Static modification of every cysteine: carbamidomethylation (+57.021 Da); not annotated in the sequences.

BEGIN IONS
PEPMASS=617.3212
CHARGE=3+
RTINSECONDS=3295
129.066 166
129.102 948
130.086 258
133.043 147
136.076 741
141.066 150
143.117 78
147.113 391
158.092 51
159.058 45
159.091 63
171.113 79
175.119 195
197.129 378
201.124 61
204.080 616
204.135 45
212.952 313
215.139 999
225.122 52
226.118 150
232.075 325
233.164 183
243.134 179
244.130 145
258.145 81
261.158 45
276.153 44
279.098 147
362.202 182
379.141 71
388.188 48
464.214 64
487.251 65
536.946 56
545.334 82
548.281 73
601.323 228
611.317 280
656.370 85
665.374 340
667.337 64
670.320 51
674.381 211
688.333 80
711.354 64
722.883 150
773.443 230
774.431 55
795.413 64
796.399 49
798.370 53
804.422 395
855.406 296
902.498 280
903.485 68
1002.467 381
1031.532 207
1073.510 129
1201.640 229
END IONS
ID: EIYDKGLEEVERIEK
Confidence in the match: 99%
Modifications: none | Chemical formula: C81H132N20O29 | Calculated mass: 1848.9469 Da | Mass error: -2.8 ppm | Explained intensity: 61% | Backbone bonds with an ion: 11 of 14 | Species: Dreissena polymorpha | Measured neutral mass: 1848.942 Da
Identified fragments:
mz,ion
215.139,a2
129.102,y1-H2O
136.076,imm. Y
804.422,y13++
147.113,y1
665.374,y11++
902.498,y7
611.317,p-H2O+++
130.086,y1-NH3
773.443,y6
1201.640,y10
601.323,y10++
674.381,y5
1031.532,y8
243.134,b2
722.883,y12++
279.098,int YD
244.130,int DK
656.370,y5-H2O
545.334,y4
258.145,y2-H2O
688.333,b6-H2O
171.113,int GL
143.117,int GL-CO
464.214,int YDKG
795.413,y13-H2O++
225.122,b2-H2O
388.188,b3-H2O
276.153,y2

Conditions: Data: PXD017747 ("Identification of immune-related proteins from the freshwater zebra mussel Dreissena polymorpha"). The sample under study is from Dreissena polymorpha. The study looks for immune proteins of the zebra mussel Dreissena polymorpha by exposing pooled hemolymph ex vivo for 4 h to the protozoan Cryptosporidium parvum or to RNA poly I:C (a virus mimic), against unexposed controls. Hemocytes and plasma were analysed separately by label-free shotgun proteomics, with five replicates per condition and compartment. Proteins were digested with trypsin. For these measurements the instrument was Q Exactive HF.